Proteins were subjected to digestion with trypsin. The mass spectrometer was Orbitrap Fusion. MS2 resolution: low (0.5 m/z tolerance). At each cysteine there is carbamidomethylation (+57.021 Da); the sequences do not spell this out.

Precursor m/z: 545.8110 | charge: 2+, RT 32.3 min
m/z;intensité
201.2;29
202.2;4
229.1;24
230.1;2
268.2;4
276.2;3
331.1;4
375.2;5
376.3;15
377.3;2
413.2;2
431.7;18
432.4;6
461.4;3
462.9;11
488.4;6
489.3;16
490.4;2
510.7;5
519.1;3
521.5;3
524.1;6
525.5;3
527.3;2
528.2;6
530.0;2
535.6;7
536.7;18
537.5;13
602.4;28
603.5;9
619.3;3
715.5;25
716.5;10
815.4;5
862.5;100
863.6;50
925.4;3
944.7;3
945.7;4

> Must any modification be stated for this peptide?
No, none.

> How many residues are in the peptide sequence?
Length: 9 residues.

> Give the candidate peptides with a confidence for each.
DIFINIVEK
Assignment confidence: confident

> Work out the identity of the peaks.
201.2 a2+, 229.1 b2+, 276.2 y2+, 375.2 y3+, 376.3 b3+, 377.3 b3+ M+1, 431.7 y7++, 461.4 a4+, 489.3 b4+, 490.4 b4+ M+1, 536.7 parent-H2O++, 602.4 y5+, 715.5 y6+, 716.5 b6+, 815.4 b7+, 862.5 y7+, 863.6 y7+ M+1

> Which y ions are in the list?
y2, y3, y5, y6 and y7.

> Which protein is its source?
Imidazole glycerol phosphate synthase subunit HisF (hisF, A0ABT5US63), residues 60 to 68.